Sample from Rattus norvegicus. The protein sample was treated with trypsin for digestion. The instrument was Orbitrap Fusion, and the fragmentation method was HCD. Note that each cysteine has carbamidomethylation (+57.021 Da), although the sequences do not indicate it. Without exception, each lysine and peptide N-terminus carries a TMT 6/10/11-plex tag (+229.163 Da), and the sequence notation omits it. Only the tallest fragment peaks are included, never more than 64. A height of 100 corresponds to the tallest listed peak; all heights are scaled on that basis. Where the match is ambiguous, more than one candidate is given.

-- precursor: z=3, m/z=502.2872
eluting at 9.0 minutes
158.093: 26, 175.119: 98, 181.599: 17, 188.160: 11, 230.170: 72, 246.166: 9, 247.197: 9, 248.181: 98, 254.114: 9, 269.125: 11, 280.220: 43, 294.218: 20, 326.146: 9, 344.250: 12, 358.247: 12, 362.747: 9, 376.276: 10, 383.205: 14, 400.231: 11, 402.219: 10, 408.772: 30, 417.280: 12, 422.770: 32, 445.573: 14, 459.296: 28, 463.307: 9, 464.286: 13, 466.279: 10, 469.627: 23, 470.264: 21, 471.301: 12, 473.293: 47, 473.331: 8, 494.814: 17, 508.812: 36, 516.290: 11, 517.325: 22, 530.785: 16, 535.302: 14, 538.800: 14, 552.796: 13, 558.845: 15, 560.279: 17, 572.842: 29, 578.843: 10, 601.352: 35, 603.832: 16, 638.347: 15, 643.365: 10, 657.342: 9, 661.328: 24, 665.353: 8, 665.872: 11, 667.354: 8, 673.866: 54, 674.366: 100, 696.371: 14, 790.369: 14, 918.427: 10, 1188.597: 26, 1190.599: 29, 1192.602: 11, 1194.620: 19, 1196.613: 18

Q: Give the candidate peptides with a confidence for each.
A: KQETAQGER
Match probability: 0.99

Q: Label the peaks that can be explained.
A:
- y1-NH3, 158.093
- y1, 175.119
- cleaved tag, 230.170
- b1++, 294.218
- b2++, 358.247
- b3++, 422.770
- b4-H2O++, 464.286
- b4++, 473.293
- b5++, 508.812
- y5, 560.279
- b6++, 572.842
- b7++, 601.352
- y6, 661.328
- b8++, 665.872
- y7, 790.369
- y8, 918.427

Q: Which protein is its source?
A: RCG21708, isoform CRA_a (Mettl27, A6J0G7), residues 234 to 242.

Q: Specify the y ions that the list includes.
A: y1, y5, y6, y7 and y8.

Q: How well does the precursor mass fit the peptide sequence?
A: The calculated m/z equals 502.2876; accordingly, the error equals -0.9 ppm.